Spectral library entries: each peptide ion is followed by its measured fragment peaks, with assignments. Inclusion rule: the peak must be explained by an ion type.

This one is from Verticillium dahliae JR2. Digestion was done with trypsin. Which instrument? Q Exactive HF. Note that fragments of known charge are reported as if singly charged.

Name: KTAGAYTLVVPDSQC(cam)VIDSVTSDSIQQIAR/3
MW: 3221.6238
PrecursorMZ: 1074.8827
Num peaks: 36
246.1566 11 y2
260.1075 2 C(cam)V internal
300.1191 4 PDS internal
359.2413 5 y3
428.1788 10 PDSQ internal
429.2455 2 b5
487.3001 8 y4
592.3094 5 b6
615.3591 13 y5
687.2759 11 PDSQC(cam)V internal
693.3584 5 b7
728.4413 4 y6
788.4277 2 b8-H2O
806.4426 15 b8
815.4728 24 y7
877.5105 4 a9
887.4940 5 b9-H2O
905.5117 44 b9
930.5025 14 y8
976.5829 2 a10
986.5664 7 b10-H2O
1004.5779 98 b10
1017.5326 37 y9
1100.5681 2 y10-H2O
1101.5187 5 y20-NH3++
1110.0347 3 y20++
1118.5790 100 y10
1217.6514 23 y11
1286.6659 1 b13-NH3
1304.6819 30 y12
1402.6841 2 y13-NH3
1419.7061 54 y13
1431.7487 5 b14
1532.7939 38 y14
1591.7819 6 b15
2219.0596 2 y20
Chance of being right: 99%

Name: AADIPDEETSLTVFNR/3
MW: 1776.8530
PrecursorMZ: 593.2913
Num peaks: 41
143.0818 29 b2
158.0932 3 y1-NH3
173.1291 19 SL-CO internal
175.1196 20 y1
183.1131 2 SL-H2O internal
185.0921 13 PD-CO internal
187.0718 2 AD internal
197.1280 5 LT-H2O internal
201.1238 33 SL internal
211.1444 3 IP internal
213.0876 29 PD internal
215.1404 3 LT internal
229.1177 2 DI internal
245.0770 5 DE internal
258.1087 100 b3
259.0909 3 EE internal
272.1341 8 y2-NH3
289.1620 5 y2
324.1188 4 PDE-H2O internal
342.1300 35 PDE internal
343.1970 24 a4
371.1903 9 b4
374.1190 4 DEE internal
419.2028 12 y3-NH3
436.2303 67 y3
471.1724 32 PDEE internal
535.2990 52 y4
572.2199 10 PDEET internal
618.3345 5 y5-H2O
636.3470 100 y5
749.4318 28 y6
818.4569 4 y7-H2O
836.4612 39 y7
841.3467 2 b8
937.5134 24 y8
1011.4391 3 b10-H2O
1048.5353 3 y9-H2O
1066.5480 8 y9
1177.5844 3 y10-H2O
1292.6093 10 y11-H2O
1310.6095 8 y11
Chance of being right: 99%

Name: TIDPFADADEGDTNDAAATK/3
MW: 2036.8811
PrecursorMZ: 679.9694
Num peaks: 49
147.1130 20 y1
159.0762 8 AD-CO internal
173.0924 3 AT internal
185.0924 12 DP-CO internal
187.0713 23 AD internal
187.1443 100 a2
191.1185 3 FA-CO internal
197.1282 8 b2-H2O
201.1219 6 ID-CO internal
202.0827 6 ND-CO internal
213.0867 17 DP internal
215.1398 24 b2
216.0974 3 TN internal
217.0808 11 DT internal
217.1339 26 PF-CO internal
219.1130 3 FA internal
229.1178 3 ID internal
230.0771 3 ND internal
245.0771 13 DE internal
245.1288 22 PF internal
248.1607 26 y2
258.1078 8 ADA internal
301.1145 6 NDA internal
302.0989 15 DAD internal
315.1680 11 AAAT internal
316.1655 17 PFA internal
319.1973 25 y3
330.1660 25 b3
360.1549 27 DPF internal
373.1336 4 ADAD internal
390.2339 28 y4
427.2191 4 b4
431.1930 55 DPFA internal
461.2717 24 y5
502.2298 3 PFADA internal
574.2847 7 b5
576.3009 21 y6
617.2527 30 PFADAD internal
645.3284 14 b6
690.3405 34 y7
791.3915 26 y8
813.3702 3 b8-H2O
831.3790 6 b8
906.4127 22 y9
945.4204 8 y10-H2O
946.4133 13 b9
963.4359 57 y10
1074.4727 7 y11-H2O
1092.4626 9 y11
Chance of being right: 99%